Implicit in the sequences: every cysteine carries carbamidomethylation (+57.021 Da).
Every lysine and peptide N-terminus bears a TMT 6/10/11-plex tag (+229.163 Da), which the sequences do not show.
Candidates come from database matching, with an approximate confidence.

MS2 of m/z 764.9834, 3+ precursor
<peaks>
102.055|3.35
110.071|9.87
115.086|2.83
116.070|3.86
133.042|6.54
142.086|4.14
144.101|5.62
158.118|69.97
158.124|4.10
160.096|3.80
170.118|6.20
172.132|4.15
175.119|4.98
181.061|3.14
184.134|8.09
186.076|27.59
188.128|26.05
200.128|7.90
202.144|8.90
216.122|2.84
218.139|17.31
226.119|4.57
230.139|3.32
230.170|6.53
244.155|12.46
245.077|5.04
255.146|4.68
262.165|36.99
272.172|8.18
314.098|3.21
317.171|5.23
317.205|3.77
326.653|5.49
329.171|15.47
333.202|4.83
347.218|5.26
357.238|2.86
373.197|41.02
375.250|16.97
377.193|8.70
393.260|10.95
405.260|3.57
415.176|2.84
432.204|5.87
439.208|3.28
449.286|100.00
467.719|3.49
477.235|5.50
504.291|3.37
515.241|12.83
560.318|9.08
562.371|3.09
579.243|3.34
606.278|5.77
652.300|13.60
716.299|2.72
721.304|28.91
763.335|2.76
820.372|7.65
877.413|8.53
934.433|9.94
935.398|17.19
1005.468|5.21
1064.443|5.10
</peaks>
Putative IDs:
- SCEDVDECAGPQHM[Oxidation]CPR [0.99]
Elemental formula: C86[13C]4H142N27[15N]O34S4; Precursor error: +2.3 ppm; Explained intensity: 26%; Cleavages seen: 12 of 16; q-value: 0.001; Neutral mass: 2291.928 Da; Residues the ladder does not order: C8-Q12
Ions assigned: 175.119: y1 | 272.172: y2 | 432.204: y3 | 579.243: y4 | 716.299: y5 | 317.205: b1 | 477.235: b2 | 606.278: b3 | 721.304: b4 | 820.372: b5 | 935.398: b6 | 1064.443: b7 | 255.146: y2-NH3 | 415.176: y3-NH3 | 515.241: y4-CH4SO | 652.300: y5-CH4SO | 877.413: y7-CH4SO | 934.433: y8-CH4SO | 1005.468: y9-CH4SO | 102.055: imm. E | 110.071: imm. H | 133.042: imm. C(cam) | 230.170: tag ion

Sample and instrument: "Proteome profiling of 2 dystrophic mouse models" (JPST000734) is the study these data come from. The sample comes from Mus musculus. Sample conditions: strain: C57BL/6 background; material: tibialis anterior muscle; health: mixed: healthy and Duchenne muscular dystrophy models; time: 80 weeks of age; multiplexed genotypes: wild type, mdx, mdx52 (3 mice each); fraction: IEF fraction 39. Cleavage enzyme: trypsin. Spectra from Q Exactive, fragmentation method HCD.